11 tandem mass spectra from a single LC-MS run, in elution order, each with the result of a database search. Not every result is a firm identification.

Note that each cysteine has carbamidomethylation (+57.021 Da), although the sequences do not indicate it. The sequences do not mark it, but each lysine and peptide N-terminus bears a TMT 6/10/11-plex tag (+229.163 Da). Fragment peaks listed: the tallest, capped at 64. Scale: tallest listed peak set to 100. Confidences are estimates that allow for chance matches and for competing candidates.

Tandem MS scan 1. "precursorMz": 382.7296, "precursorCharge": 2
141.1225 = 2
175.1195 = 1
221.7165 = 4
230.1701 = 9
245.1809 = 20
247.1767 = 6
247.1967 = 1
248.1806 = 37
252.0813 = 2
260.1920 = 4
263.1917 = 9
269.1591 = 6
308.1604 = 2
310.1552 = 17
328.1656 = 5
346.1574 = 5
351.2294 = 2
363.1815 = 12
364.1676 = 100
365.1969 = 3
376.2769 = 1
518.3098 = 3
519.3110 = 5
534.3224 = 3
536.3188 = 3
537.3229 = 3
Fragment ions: no assignments
Candidate sequences: unknown

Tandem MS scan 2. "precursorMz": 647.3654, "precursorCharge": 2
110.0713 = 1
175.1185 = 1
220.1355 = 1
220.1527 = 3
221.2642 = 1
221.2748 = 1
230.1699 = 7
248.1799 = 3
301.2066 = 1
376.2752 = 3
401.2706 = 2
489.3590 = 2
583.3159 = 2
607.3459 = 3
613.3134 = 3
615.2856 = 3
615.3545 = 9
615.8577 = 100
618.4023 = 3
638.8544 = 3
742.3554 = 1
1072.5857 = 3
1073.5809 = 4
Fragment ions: no assignments
Candidate sequences: not identified

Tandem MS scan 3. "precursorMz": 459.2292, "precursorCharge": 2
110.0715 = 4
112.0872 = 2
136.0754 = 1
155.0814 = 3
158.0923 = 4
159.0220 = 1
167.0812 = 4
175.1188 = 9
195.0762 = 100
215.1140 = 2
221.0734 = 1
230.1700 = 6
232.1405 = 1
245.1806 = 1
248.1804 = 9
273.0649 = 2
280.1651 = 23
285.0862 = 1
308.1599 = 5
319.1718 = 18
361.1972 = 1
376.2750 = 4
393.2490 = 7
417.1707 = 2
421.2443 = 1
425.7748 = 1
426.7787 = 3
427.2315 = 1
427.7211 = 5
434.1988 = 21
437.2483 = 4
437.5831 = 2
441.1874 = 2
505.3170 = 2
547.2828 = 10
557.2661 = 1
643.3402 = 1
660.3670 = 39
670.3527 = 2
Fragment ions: no assignments
Candidate sequences: no confident match

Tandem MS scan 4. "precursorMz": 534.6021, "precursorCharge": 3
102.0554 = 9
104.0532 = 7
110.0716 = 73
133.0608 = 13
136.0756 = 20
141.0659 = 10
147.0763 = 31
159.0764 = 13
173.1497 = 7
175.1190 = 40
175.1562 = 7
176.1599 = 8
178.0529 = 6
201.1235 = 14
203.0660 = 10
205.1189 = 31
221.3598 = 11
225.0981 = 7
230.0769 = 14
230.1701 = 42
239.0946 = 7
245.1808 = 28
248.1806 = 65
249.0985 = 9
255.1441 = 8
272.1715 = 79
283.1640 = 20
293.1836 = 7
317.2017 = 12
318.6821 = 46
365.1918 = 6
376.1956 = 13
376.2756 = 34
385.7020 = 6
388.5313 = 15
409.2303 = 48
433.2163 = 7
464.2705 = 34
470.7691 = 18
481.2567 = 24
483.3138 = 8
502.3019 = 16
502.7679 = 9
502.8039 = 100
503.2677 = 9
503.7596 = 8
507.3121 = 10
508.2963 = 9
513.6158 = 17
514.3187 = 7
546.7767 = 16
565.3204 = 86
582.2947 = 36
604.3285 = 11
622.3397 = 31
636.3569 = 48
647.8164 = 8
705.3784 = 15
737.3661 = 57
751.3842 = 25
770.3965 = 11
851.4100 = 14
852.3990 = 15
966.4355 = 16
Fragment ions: no assignments
Candidate sequences: unknown

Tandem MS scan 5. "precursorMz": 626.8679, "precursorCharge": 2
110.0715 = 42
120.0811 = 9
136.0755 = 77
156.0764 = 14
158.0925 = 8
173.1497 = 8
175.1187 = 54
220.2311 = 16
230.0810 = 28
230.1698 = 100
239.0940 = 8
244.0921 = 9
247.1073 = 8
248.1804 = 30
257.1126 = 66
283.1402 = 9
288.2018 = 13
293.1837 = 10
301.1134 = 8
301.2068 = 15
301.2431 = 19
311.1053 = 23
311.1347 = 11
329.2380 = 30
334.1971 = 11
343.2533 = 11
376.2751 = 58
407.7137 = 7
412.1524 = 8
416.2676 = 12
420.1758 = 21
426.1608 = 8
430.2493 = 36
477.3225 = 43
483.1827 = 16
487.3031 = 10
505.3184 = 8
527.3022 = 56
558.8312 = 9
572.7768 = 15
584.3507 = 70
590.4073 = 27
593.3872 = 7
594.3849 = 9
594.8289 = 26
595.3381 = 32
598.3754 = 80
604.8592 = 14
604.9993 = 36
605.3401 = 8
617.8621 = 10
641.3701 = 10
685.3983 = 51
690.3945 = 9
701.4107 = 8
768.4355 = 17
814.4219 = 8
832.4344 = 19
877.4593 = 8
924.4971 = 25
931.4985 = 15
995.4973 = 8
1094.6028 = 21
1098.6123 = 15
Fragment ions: 376.2751 (y(1)) | 505.3184 (y(2)) | 690.3945 (y(4)) | 924.4971 (y(6)) | 329.2380 (b(1)) | 416.2676 (b(2)) | 877.4593 (b(6)) | 487.3031 (y(2)-H2O) | 301.2431 (a(1)) | 617.8621 (p-H2O^2) | 120.0811 (immonium F) | 230.1698 (tag ion)
Candidate sequences:
1) VSFGQEK (80%)
2) anything else (20%)

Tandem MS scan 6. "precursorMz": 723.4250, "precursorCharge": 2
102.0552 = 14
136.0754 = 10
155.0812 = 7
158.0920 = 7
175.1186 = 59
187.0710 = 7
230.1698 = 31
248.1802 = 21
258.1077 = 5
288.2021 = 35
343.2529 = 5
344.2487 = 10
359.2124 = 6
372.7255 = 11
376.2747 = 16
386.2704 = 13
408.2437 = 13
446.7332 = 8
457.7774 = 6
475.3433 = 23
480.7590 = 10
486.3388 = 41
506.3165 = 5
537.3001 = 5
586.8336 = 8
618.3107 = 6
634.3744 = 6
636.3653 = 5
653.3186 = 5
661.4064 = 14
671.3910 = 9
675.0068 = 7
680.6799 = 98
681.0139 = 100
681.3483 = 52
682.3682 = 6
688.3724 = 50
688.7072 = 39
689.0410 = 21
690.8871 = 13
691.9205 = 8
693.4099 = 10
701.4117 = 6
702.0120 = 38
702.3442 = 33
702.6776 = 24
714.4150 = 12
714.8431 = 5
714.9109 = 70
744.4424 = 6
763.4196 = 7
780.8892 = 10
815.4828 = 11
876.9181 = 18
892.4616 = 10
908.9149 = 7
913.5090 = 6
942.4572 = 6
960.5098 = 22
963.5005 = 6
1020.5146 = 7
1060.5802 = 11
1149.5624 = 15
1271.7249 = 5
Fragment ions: 175.1186 (y(1)) | 486.3388 (y(4)) | 913.5090 (y(8)) | 1060.5802 (y(9)) | 386.2704 (b(1)) | 960.5098 (b(6)) | 480.7590 (b(6)^2) | 537.3001 (b(7)^2) | 586.8336 (b(8)^2) | 1271.7249 (b(9)) | 636.3653 (b(9)^2) | 158.0920 (y(1)-NH3) | 714.4150 (p-H2O^2) | 714.9109 (p-NH3^2) | 230.1698 (tag ion)
Candidate sequences:
1) RFPTNDLVVR (80%)
2) anything else (20%)

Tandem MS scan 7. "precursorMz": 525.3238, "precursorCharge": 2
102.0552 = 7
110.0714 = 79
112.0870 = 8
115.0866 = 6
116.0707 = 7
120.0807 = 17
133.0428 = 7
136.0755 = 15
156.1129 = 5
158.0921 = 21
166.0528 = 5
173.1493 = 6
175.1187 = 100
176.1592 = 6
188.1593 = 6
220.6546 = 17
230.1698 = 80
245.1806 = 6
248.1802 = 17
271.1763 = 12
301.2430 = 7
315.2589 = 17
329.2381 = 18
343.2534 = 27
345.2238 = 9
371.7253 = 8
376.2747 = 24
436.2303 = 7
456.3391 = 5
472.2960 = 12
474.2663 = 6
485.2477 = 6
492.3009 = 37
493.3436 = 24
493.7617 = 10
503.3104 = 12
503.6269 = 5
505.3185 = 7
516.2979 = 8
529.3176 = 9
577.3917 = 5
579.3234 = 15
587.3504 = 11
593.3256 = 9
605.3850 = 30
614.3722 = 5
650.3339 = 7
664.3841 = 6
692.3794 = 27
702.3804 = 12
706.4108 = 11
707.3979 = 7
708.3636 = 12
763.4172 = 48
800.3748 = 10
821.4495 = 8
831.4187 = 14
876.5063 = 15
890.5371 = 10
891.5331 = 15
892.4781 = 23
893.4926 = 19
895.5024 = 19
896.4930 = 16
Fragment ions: no assignments
Candidate sequences: no peptide assigned
Part of the spectrum fits: LEGYALR, charge 2, m/z 525.81; its peaks: 175.1187 (y(1)) | 472.2960 (b(2)) | 529.3176 (b(3)) | 579.3234 (y(5)) | 692.3794 (b(4)) | 708.3636 (y(6)) | 763.4172 (b(5)) | 876.5063 (b(6))

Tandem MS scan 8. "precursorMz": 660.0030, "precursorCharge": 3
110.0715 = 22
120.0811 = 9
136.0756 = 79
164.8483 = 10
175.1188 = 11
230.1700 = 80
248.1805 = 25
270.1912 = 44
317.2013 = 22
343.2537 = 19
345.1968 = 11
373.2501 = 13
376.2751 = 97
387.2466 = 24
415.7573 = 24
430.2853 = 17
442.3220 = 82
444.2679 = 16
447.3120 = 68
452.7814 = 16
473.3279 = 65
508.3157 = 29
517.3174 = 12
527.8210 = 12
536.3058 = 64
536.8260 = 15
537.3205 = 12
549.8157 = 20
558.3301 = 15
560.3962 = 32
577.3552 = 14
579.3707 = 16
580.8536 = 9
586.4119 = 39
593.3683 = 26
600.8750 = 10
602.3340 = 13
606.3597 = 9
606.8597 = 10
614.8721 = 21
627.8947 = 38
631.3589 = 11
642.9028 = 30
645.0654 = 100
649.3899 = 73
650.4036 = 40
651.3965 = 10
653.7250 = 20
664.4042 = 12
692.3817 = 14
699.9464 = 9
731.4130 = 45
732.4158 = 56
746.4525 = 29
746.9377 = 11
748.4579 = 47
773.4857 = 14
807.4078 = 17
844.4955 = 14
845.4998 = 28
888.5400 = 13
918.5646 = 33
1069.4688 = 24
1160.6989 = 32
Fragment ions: no assignments
Candidate sequences: not identified

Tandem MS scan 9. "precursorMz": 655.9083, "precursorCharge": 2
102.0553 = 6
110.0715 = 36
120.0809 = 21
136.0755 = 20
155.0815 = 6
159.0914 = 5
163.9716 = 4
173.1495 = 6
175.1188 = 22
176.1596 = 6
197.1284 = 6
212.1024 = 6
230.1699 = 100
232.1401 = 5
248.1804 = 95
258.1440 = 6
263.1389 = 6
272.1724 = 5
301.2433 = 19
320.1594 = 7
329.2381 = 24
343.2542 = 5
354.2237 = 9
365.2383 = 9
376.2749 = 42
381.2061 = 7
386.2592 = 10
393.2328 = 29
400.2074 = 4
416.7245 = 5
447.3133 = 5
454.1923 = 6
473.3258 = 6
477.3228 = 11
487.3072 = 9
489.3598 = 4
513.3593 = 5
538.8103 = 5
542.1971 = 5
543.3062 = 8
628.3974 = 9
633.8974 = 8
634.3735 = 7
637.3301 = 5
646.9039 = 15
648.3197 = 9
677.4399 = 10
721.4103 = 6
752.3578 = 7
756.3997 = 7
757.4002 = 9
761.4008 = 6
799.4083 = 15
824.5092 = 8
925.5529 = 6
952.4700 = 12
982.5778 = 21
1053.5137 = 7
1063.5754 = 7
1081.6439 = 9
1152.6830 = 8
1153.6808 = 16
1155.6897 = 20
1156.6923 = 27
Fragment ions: 376.2749 (y(1)) | 477.3228 (y(2)) | 343.2542 (b(1)) | 721.4103 (b(4)) | 646.9039 (p-H2O^2) | 136.0755 (immonium Y) | 230.1699 (tag ion)
Candidate sequences:
1) LQSYLTK (50%)
2) anything else (50%)

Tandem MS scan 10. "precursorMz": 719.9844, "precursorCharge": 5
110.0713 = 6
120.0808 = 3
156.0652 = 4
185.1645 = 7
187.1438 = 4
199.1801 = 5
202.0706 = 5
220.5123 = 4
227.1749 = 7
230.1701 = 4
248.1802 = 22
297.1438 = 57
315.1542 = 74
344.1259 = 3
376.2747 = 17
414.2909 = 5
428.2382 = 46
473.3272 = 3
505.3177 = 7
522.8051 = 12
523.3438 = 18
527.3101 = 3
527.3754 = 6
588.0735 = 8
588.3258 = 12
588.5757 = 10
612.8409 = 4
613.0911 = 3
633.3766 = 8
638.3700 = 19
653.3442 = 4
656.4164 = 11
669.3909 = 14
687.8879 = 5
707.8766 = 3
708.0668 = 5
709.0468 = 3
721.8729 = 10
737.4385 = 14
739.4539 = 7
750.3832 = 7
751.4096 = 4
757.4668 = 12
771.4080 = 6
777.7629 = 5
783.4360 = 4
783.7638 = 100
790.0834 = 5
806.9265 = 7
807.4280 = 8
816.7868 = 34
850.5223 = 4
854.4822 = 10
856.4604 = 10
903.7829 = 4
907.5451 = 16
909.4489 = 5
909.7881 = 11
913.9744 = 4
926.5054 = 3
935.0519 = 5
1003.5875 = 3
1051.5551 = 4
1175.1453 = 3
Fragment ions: no assignments
Candidate sequences: none found

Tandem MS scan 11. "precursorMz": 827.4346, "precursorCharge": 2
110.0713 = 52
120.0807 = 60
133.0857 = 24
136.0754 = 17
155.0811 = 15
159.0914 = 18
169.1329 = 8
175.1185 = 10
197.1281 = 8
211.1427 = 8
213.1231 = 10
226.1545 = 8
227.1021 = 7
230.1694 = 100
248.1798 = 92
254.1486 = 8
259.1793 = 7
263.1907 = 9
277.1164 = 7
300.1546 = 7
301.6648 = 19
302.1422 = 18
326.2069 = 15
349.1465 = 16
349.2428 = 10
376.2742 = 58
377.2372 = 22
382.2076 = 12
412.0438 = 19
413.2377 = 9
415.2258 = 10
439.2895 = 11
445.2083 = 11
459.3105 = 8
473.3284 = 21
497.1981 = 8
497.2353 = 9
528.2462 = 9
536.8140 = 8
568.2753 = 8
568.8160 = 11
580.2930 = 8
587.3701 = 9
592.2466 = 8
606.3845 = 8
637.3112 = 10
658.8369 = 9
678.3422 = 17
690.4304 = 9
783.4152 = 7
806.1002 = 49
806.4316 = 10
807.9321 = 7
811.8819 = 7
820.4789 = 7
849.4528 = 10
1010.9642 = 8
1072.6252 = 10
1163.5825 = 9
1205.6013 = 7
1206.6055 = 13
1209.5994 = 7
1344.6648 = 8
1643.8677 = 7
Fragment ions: no assignments
Candidate sequences: no peptide assigned

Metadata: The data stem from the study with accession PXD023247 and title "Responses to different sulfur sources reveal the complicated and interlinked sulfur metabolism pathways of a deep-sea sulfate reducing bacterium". This sample is of Oceanidesulfovibrio marinus origin. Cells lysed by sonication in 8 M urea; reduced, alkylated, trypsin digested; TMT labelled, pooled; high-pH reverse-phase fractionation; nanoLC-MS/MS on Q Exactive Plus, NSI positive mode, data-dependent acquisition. Sample details: run type: fraction series; strain: CS1; material: cells. Digestion protease: trypsin. MS/MS on Q Exactive Plus, fragmentation by HCD.